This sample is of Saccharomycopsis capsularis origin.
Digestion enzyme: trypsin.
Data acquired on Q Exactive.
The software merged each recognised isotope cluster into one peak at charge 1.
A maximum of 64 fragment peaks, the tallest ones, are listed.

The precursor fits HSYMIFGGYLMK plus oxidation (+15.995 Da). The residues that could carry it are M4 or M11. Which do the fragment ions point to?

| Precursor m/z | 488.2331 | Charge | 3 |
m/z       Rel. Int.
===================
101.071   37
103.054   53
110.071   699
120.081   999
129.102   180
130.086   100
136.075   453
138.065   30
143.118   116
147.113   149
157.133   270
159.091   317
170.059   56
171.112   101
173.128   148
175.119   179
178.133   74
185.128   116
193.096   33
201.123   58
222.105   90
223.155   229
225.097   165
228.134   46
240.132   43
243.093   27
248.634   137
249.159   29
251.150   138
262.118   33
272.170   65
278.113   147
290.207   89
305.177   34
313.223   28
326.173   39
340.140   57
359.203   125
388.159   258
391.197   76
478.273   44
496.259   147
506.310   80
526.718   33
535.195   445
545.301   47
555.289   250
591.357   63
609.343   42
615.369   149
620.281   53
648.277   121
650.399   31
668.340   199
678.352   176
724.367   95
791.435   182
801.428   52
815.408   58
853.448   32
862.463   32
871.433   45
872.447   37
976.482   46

So it is M4: HSYM[+15.9949]IFGGYLMK. Take b4 at 535.195, b5 at 648.277 and y6 at 668.340: this evidence fits M4 and not M11.

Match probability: 99%
Fragment matches: 110.071 imm H, 120.081 imm F, 129.102 y1-H2O, 130.086 y1-NH3, 136.075 imm Y, 147.113 y1, 225.097 b2, 262.118 internal-FGG, 278.113 internal-GGY, 388.159 b3, 391.197 internal-GGYL, 535.195 b4, 620.281 a5, 648.277 b5, 668.340 y6, 815.408 y7